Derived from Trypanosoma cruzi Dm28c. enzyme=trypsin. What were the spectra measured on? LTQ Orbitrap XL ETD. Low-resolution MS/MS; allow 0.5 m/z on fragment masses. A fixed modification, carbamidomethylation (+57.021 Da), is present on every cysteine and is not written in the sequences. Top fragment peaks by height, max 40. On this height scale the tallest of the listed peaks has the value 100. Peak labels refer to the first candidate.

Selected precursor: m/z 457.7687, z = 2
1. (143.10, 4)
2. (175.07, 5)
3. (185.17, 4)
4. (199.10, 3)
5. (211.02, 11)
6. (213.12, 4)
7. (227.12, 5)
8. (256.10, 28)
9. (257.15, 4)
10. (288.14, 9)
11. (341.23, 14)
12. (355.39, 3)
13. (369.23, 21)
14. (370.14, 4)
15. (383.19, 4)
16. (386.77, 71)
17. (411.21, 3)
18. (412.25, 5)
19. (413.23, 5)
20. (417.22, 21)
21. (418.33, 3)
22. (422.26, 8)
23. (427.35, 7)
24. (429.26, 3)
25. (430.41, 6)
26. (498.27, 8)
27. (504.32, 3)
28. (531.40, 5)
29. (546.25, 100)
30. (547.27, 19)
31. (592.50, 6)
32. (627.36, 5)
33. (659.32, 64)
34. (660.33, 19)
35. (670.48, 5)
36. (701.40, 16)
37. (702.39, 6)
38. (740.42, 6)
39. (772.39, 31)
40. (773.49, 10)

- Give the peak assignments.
  175.07 y1 | 288.14 y2 | 417.22 y3 | 546.25 y4 | 659.32 y5 | 772.39 y6 | 386.77 y6^2 | 422.26 y7^2 | 143.10 b2 | 256.10 b3 | 369.23 b4 | 498.27 b5 | 627.36 b6 | 740.42 b7 | 341.23 a4 | 370.14 b4+i | 418.33 y3+i | 547.27 y4+i | 660.33 y5+i | 773.49 y6+i

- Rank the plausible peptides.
  AALLEELR, 99%

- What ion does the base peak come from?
  That peak, m/z 546.25, is y4: the last 4 residues (EELR), charge 1+.

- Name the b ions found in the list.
  b2, b3, b4, b5, b6 and b7.

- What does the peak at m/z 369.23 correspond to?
  The ion b4 gives the peak at m/z 369.23; it corresponds to the first 4 residues (AALL), charge 1+.